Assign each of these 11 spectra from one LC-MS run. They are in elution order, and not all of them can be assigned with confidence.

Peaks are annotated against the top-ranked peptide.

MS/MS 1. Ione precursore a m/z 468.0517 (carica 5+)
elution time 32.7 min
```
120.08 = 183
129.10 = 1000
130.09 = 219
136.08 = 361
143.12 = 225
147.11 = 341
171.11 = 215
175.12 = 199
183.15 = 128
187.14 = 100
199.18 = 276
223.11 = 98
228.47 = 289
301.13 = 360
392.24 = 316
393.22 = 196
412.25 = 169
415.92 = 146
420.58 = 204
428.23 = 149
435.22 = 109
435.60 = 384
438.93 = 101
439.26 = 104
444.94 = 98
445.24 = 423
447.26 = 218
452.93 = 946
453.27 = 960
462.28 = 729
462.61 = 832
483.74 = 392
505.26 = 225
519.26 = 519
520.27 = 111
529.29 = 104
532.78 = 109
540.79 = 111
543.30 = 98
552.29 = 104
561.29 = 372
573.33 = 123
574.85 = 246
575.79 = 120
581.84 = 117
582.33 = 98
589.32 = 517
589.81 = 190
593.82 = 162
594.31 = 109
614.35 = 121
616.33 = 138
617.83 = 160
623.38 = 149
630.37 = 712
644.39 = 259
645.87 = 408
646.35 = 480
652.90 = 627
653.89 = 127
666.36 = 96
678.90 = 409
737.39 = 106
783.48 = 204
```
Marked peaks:
- 120.08: imm F
- 129.10: y(1)-H2O+
- 130.09: y(1)-NH3+
- 136.08: imm Y
- 147.11: y(1)+
- 301.13: b(2)+
- 392.24: y(7)++
- 445.24: y(4)+
- 483.74: b(7)++
- 519.26: b(8)++
- 529.29: internal-RFPQ
- 543.30: y(10)++
- 573.33: y(5)+
- 593.82: y(11)++
- 783.48: y(7)+
Plausible peptides:
1. YHHRFPQALTSNTPLKPSNK (0.90)
PTMs: none
Chemical formula: C105H162N32O29
Intensity explained: 27%
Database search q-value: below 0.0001
Neutral mass: 2335.222 Da

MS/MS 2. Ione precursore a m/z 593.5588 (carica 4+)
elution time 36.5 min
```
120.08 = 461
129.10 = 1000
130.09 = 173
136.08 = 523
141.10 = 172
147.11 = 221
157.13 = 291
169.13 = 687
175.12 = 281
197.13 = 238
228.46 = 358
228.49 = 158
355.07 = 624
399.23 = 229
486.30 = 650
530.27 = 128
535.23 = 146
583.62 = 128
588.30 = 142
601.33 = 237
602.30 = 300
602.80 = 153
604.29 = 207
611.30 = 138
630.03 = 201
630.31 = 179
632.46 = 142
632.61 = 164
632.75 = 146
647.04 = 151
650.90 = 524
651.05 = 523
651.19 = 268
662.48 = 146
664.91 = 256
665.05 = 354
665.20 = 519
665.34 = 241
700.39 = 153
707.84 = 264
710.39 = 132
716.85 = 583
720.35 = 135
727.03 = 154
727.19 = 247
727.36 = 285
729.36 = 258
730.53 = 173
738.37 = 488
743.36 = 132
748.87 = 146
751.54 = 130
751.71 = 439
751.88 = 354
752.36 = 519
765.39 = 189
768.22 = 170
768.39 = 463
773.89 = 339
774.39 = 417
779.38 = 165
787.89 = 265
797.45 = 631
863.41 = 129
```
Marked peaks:
- 175.12: y(1)+
- 399.23: y(7)++
- 486.30: y(4)+
- 601.33: y(5)+
- 611.30: b(11)++
- 707.84: b(13)-H2O++
- 716.85: b(13)++
- 743.36: b(14)-H2O++
- 752.36: b(14)++
- 779.38: b(15)-NH3++
- 787.89: b(15)++
- 797.45: y(7)+
Plausible peptides:
1. EEGRAPEQRPAPNAAPVDPTLR (0.90)
PTMs: none
Chemical formula: C100H163N33O34
Intensity explained: 22%
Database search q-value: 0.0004
Neutral mass: 2370.206 Da

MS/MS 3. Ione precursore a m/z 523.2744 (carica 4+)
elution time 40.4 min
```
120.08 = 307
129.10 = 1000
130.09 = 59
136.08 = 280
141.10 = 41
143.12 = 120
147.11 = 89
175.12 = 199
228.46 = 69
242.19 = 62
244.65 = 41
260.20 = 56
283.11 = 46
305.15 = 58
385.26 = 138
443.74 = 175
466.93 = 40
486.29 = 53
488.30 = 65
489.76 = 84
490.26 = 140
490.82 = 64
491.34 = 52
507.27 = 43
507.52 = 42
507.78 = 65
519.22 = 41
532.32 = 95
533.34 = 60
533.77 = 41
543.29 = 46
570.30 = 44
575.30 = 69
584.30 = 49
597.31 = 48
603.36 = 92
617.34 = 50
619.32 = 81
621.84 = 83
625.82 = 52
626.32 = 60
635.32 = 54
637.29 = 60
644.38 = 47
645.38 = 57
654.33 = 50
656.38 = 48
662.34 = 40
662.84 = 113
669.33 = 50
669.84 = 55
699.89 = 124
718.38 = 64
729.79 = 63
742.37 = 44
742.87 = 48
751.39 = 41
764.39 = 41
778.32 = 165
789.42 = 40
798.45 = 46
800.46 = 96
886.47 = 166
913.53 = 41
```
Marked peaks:
- 120.08: imm F
- 136.08: imm Y
- 175.12: y(1)+
- 244.65: y(4)++
- 283.11: a(2)+
- 443.74: y(8)++
- 488.30: y(4)+
- 507.27: prec-CH4SO++++
- 507.52: prec-CH4SO++++ isotope
- 507.78: y(9)++
- 584.30: internal-PATEGK
- 617.34: y(5)+
- 718.38: y(6)+
- 789.42: y(7)+
- 886.47: y(8)+
Plausible peptides:
1. M[Oxidation]YFDKYVLKPATEGKQR (0.90)
PTMs: oxidation on M1
Chemical formula: C95H148N24O27S
Intensity explained: 28%
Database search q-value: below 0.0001
Neutral mass: 2089.068 Da

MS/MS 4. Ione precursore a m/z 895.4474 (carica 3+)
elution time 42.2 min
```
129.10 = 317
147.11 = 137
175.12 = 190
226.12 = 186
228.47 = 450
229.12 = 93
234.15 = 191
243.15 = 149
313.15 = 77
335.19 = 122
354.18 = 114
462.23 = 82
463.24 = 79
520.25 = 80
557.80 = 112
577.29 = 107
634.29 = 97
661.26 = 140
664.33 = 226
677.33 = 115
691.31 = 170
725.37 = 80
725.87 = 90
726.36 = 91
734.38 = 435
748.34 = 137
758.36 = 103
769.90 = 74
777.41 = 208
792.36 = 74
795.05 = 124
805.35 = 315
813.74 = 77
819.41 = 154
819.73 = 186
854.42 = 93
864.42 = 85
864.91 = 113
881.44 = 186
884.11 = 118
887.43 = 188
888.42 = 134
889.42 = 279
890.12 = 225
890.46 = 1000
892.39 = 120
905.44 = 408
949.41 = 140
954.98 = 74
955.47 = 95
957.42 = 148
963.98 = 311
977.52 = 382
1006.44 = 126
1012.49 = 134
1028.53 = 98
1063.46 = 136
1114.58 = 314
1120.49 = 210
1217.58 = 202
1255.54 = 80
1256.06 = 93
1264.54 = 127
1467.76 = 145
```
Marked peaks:
- 129.10: y(1)-H2O+
- 147.11: y(1)+
- 226.12: internal-PQ
- 229.12: b(2)+
- 234.15: y(2)+
- 243.15: internal-NK
- 335.19: y(3)+
- 354.18: internal-PQQ
- 557.80: y(10)++
- 577.29: y(5)+
- 664.33: y(6)+
- 677.33: y(12)-NH3++
- 725.37: y(13)-H2O++
- 725.87: y(13)-NH3++
- 734.38: y(13)++
- 758.36: b(7)+
- 769.90: y(14)++
- 777.41: y(7)+
- 819.41: y(23)+++
- 854.42: b(16)++
- 881.44: y(17)-H2O++
- 887.43: b(8)-H2O+
- 888.42: b(8)-NH3+
- 889.42: b(17)-NH3++
- 890.46: y(17)++
- 905.44: b(8)+
- 954.98: y(18)-H2O++
- 955.47: y(18)-NH3++
- 963.98: y(18)++
- 977.52: y(9)+
- 1114.58: y(10)+
- 1217.58: b(12)+
- 1467.76: y(13)+
Plausible peptides:
1. IDTGENKFPGSAPQQHSILSNQTSK (0.99)
PTMs: none
Chemical formula: C114H182N34O41
Intensity explained: 61%
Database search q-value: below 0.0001
Neutral mass: 2683.320 Da

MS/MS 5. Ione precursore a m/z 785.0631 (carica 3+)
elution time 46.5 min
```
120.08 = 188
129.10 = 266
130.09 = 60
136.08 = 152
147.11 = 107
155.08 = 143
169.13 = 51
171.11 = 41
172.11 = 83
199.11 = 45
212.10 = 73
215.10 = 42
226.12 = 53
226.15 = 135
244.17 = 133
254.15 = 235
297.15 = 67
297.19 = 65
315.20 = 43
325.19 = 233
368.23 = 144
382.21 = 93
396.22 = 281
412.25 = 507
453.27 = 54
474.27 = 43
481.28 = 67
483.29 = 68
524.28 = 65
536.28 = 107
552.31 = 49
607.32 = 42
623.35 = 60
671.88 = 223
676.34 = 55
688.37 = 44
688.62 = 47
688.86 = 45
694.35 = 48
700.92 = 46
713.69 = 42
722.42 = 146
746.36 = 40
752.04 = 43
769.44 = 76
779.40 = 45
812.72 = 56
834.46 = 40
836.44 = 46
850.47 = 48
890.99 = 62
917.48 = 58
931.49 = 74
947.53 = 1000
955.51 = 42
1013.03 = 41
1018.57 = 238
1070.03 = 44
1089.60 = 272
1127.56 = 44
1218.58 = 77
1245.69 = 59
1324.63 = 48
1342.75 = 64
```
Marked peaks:
- 129.10: y(1)-H2O+
- 130.09: y(1)-NH3+
- 147.11: y(1)+
- 215.10: b(2)+
- 700.92: y(14)++
- 713.69: y(20)+++
- 752.04: y(21)+++
- 769.44: y(15)++
- 779.40: prec-NH3+++
- 890.99: y(17)++
- 955.51: y(18)++
- 1013.03: y(19)++
- 1070.03: y(20)++
- 1127.56: y(21)++
Plausible peptides:
1. VDNDENEHQLSLRTVSLGAGAK (0.90)
PTMs: none
Chemical formula: C97H161N31O37
Intensity explained: 14%
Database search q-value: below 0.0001
Neutral mass: 2352.167 Da
Likely also present: AGVPGVAAPGAPAAAPPAK, charge 2, m/z 785.44; its peaks: y(3)+ 315.20, b(4)+ 325.19, b(5)+ 382.21, y(4)+ 412.25, b(6)+ 481.28, y(5)+ 483.29, b(7)+ 552.31, b(8)+ 623.35, y(8)+ 722.42, y(11)+ 947.53, y(12)+ 1018.57, y(13)+ 1089.60, y(15)+ 1245.69, y(16)+ 1342.75

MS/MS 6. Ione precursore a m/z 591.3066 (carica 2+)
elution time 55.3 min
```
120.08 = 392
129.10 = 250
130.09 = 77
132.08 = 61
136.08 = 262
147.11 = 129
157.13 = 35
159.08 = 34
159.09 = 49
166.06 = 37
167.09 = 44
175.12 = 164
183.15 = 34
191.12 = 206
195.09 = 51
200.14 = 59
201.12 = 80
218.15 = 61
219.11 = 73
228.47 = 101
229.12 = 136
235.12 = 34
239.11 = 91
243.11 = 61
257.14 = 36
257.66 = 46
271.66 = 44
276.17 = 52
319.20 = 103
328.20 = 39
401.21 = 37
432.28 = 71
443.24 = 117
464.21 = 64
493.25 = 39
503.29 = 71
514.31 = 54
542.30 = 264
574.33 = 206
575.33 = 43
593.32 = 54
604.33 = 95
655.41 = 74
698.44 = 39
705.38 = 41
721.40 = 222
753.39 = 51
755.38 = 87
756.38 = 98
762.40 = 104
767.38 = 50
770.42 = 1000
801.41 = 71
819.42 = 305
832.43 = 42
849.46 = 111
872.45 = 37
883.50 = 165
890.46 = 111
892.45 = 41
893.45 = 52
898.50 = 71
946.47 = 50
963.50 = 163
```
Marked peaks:
- 120.08: imm F
- 175.12: y(1)+
- 191.12: a(2)+
- 219.11: b(2)+
- 276.17: y(2)+
- 503.29: y(4)+
- 574.33: y(5)+
- 721.40: y(6)+
- 832.43: y(7)-NH3+
- 849.46: y(7)+
- 946.47: y(8)-NH3+
- 963.50: y(8)+
Plausible peptides:
1. AFNQFANLTR (0.99)
PTMs: none
Chemical formula: C53H80N16O15
Intensity explained: 25%
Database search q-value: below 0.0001
Neutral mass: 1180.599 Da

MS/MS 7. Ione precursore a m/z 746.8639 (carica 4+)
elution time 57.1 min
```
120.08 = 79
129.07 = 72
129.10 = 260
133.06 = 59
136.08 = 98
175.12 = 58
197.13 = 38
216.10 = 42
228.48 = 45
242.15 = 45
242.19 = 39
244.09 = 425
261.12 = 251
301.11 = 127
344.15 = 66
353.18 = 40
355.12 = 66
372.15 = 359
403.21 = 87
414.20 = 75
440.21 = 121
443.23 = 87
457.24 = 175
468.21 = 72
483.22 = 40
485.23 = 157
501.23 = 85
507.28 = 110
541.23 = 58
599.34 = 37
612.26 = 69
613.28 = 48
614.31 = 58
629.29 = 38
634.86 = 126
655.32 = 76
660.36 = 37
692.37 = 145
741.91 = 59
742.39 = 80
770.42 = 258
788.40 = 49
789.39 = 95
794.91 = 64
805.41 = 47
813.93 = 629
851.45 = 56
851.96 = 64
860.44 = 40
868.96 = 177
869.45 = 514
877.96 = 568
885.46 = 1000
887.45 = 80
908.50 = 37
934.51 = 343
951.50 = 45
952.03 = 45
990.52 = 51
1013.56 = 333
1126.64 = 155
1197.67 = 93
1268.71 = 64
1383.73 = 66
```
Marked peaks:
- 136.08: imm Y
- 175.12: y(1)+
- 655.32: y(5)+
- 789.39: b(7)+
- 860.44: b(17)-H2O++
- 869.45: b(17)++
Plausible peptides:
1. TAREPAYPAAALYPAHGAADTAYPYGYR (0.60)
Neutral mass: 2983.426 Da

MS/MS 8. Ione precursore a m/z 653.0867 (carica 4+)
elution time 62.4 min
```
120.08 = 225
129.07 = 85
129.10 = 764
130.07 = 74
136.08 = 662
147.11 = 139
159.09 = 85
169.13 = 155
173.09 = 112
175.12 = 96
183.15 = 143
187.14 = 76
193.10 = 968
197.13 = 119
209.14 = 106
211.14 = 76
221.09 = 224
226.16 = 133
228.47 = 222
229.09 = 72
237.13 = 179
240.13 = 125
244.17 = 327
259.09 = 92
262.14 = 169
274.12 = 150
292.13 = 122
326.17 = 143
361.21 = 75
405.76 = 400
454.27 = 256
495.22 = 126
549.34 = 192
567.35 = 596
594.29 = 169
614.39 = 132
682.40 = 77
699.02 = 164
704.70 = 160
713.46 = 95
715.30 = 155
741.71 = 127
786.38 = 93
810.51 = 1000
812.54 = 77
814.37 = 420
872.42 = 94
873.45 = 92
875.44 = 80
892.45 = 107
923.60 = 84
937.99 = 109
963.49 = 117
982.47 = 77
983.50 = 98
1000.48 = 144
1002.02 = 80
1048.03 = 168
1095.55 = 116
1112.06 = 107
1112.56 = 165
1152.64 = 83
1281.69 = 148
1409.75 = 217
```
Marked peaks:
- 129.10: y(1)-H2O+
- 147.11: y(1)+
- 173.09: a(2)+
- 226.16: y(2)-H2O+
- 244.17: y(2)+
- 682.40: y(12)++
- 704.70: y(19)+++
- 1048.03: y(19)-NH3++
Plausible peptides:
1. AEPISSSISNMELELNIHNSKAPK (0.60)
Neutral mass: 2608.318 Da
Likely also present: GYEEVHVPALKPKPFGSEEQLLPVEKLPK, charge 5, m/z 652.56; its peaks: b(2)+ 221.09, y(6)+ 713.46, y(7)+ 810.51, b(7)+ 814.37, y(8)+ 923.60, b(9)+ 982.47, b(10)+ 1095.55

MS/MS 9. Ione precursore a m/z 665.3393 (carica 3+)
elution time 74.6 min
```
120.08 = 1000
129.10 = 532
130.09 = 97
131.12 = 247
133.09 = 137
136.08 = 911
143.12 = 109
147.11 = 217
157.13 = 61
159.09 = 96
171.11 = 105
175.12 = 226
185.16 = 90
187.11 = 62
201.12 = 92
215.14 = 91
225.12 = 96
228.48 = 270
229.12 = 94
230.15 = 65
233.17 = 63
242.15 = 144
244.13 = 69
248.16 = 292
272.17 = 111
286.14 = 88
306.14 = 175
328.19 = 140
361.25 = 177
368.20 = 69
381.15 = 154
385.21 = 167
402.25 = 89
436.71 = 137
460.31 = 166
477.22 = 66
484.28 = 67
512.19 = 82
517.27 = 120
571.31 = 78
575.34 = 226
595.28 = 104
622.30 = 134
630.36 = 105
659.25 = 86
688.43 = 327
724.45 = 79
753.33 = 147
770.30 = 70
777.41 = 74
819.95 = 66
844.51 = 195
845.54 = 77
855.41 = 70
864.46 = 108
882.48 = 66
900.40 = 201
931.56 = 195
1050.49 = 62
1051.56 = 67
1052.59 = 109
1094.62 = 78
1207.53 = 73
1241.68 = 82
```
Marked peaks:
- 120.08: imm F
- 129.10: y(1)-H2O+
- 130.09: y(1)-NH3+
- 136.08: imm Y
- 147.11: y(1)+
- 201.12: internal-ID-CO
- 215.14: internal-IT
- 225.12: b(2)-NH3+
- 229.12: internal-ID
- 230.15: y(2)-H2O+
- 242.15: b(2)+
- 244.13: internal-SGV
- 248.16: y(2)+
- 328.19: internal-VID
- 361.25: y(3)+
- 381.15: internal-DQH
- 385.21: internal-GVID
- 460.31: y(4)+
- 512.19: internal-DQHM
- 575.34: y(5)+
- 622.30: b(5)+
- 688.43: y(6)+
- 753.33: b(6)+
- 844.51: y(8)+
- 900.40: b(7)+
- 931.56: y(9)+
- 1094.62: y(10)+
- 1207.53: b(10)+
- 1241.68: y(11)+
Plausible peptides:
1. LQDQHMFYSGVIDVITK (0.99)
PTMs: none
Chemical formula: C90H140N22O27S
Intensity explained: 63%
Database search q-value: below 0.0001
Neutral mass: 1992.996 Da

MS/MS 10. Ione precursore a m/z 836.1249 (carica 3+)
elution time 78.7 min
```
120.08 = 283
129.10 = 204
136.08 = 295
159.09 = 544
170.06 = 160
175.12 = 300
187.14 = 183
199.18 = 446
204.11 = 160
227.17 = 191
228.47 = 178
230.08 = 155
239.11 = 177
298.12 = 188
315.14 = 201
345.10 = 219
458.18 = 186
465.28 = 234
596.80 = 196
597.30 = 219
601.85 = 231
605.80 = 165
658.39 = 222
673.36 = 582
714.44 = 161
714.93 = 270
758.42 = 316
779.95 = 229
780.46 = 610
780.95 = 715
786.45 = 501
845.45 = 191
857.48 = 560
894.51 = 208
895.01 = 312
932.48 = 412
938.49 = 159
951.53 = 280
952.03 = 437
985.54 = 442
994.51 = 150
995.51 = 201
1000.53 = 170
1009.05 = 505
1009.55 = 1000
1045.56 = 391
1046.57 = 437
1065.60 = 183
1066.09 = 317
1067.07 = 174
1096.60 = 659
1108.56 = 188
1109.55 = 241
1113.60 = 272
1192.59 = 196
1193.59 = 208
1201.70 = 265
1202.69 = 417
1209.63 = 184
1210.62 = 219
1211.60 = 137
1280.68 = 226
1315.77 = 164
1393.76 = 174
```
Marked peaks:
- 159.09: imm W
- 175.12: y(1)+
- 298.12: b(2)-NH3+
- 315.14: b(2)+
- 673.36: y(6)+
- 786.45: y(7)+
- 857.48: y(8)+
- 985.54: y(9)+
- 1096.60: y(21)++
- 1113.60: y(10)+
- 1209.63: b(11)+
- 1280.68: b(12)+
- 1393.76: b(13)+
Plausible peptides:
1. WQSSSPRPVALALQQALGQELAR (0.90)
PTMs: none
Chemical formula: C110H180N34O33
Intensity explained: 26%
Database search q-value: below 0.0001
Neutral mass: 2505.353 Da

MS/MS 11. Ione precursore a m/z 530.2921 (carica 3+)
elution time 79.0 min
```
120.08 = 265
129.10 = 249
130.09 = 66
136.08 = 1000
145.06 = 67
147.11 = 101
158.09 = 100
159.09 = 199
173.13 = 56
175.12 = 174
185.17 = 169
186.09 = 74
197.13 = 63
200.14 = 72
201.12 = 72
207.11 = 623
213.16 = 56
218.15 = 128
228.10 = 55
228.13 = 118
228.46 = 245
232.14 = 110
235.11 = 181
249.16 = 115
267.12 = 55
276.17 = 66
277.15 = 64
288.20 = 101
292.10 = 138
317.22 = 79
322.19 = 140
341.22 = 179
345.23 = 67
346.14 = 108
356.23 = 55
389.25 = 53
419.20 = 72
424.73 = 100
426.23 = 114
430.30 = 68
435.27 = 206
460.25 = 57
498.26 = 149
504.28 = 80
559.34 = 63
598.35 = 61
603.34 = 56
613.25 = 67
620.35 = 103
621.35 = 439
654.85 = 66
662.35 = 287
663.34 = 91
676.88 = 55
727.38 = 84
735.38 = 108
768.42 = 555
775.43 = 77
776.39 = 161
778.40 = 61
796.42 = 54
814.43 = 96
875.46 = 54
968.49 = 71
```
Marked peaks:
- 129.10: y(1)-H2O+
- 130.09: y(1)-NH3+
- 147.11: y(1)+
- 200.14: y(2)-H2O+
- 201.12: y(2)-NH3+
- 218.15: y(2)+
- 317.22: y(3)+
- 356.23: b(3)+
- 430.30: y(4)+
- 559.34: y(5)+
- 598.35: b(5)+
- 662.35: y(6)+
- 775.43: y(7)+
- 796.42: b(7)-H2O+
- 814.43: b(7)+
Plausible peptides:
1. KNILEESLCELVAK (0.90)
PTMs: none
Chemical formula: C69H121N17O23S
Intensity explained: 17%
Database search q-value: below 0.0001
Neutral mass: 1587.854 Da

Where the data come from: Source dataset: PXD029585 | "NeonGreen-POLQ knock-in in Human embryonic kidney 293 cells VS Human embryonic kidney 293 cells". organism=Homo sapiens. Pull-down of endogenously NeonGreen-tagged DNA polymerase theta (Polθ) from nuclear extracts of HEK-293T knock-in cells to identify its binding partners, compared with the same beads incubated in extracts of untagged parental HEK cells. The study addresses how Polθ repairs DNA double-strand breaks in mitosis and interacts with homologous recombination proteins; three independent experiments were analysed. Experimental condition: strain: HEK-293T; material: nuclear extract; extract: mNeonGreen-Trap immunoprecipitation. The protease used was trypsin. Note that the data were acquired on Orbitrap Exploris 480 with HCD fragmentation.